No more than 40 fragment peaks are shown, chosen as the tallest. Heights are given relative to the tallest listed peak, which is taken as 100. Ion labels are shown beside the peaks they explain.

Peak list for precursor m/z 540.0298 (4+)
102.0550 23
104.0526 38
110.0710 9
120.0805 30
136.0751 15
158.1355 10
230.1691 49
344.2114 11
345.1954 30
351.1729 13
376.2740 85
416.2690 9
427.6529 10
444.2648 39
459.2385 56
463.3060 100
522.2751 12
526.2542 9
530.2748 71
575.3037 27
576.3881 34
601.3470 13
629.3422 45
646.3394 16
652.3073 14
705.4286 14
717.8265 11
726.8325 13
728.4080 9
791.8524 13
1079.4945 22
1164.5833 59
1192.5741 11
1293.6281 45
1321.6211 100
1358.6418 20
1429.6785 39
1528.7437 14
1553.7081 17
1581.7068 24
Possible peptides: unassigned

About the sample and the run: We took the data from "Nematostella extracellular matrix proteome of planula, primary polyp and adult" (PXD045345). The sample under study is from Nematostella vectensis. Sample details: material: decellularized mesoglea (extracellular matrix). Proteins were proteolysed with trypsin. Which instrument? Q Exactive.